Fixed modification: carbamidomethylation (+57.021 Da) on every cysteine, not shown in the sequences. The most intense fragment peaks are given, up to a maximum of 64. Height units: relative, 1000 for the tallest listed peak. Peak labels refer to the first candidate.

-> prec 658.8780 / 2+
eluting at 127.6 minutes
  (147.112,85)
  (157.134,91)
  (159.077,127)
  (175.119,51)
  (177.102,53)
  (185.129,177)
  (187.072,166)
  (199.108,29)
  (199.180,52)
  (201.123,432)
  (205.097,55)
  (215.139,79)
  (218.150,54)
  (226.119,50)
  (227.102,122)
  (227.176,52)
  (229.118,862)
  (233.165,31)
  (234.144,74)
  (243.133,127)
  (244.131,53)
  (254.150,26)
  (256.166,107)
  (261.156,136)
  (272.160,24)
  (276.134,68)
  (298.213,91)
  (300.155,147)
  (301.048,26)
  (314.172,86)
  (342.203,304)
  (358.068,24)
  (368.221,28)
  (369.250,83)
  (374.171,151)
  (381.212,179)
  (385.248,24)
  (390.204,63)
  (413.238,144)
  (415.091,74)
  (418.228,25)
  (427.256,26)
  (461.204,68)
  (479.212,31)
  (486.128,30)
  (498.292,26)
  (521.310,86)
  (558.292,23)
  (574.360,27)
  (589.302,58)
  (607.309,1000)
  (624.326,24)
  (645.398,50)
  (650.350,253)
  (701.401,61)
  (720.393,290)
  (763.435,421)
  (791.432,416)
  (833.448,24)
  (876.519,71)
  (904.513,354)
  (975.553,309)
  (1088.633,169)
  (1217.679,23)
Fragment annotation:
ion	m/z
y1	147.112
int(LA-CO)	157.134
int(LA)	185.129
int(PE-CO)	199.108
a2	201.123
int(EL-CO)	215.139
int(PE)	227.102
b2	229.118
y2	234.144
int(EL)	243.133
int(ALA)	256.166
int(LAL)	298.213
int(ELA)	314.172
b3	342.203
int(LALA)	369.250
int(PEF)	374.171
y3	381.212
b4	413.238
int(ELAL)	427.256
int(PEFS)	461.204
y5-H2O	589.302
y5	607.309
y6	720.393
y7	791.432
y8	904.513
y9	975.553
y10	1088.633
y11	1217.679
Match: VELALALPEFSK (near certain)
Mods: none; Theoretical neutral mass: 1315.7388 Da; Precursor mass error: +2.0 ppm; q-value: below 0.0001; Protein's organism: Bdellovibrio bacteriovorus; Measured neutral mass: 1315.741 Da; Order taken from the database: P8-E9

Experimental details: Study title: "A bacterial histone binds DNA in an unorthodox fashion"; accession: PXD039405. Sample conditions: organism: Bdellovibrio bacteriovorus; material: cells; extract: whole cell extract; method: Q Exactive, HCD, 120 min gradient. Protease: trypsin. MS/MS fragmentation: HCD.